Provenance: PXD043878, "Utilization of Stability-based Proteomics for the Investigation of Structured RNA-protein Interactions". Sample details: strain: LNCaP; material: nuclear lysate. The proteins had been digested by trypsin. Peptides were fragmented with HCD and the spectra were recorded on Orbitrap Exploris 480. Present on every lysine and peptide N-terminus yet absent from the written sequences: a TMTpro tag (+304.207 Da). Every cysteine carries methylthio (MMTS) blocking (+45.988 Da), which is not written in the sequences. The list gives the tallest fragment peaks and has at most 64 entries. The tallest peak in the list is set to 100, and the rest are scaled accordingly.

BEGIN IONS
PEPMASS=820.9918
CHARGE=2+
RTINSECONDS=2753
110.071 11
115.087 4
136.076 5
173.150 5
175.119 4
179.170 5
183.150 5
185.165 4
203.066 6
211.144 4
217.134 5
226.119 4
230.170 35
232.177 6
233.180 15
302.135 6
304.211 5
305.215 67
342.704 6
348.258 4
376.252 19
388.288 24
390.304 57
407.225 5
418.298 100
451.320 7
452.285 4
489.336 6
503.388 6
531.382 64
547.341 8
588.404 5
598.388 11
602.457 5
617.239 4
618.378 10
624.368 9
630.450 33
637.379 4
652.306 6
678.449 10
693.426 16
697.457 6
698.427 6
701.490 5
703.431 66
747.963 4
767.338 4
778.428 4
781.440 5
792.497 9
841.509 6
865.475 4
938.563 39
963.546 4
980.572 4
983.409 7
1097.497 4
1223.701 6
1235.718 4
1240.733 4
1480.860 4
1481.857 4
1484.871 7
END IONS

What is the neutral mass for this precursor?
First m/z − 1.00728, then × 2: 1639.969 Da.

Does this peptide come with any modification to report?
No modification to report.

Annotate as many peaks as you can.
| m/z | ion |
|---|---|
| 678.449 | y3 +KVQ |
| 841.509 | y4 +Y |
| 938.563 | y5 +P |
| 1223.701 | y8 +IGD |
| 418.298 | b1 +I |
| 531.382 | b2 +I |
| 588.404 | b3 +G |
| 703.431 | b4 +D |
| 963.546 | b6 +PY |
| 698.427 | b7++ +K |
| 747.963 | b8++ +V |
| 390.304 | a1 |
| 503.388 | a2 |
| 693.426 | internal PYK |
| 792.497 | internal PYKV |
| 136.076 | imm Y |
| 305.215 | cleaved tag |

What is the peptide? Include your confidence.
#1 IIGDPYKVQ (confidence 99%)

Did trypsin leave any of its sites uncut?
The peptide has 1, after K7.

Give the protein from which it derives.
Far upstream element-binding protein 2 (KHSRP, Q92945), residues 285 to 293.

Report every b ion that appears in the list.
b1, b2, b3, b4, b6, b7 and b8.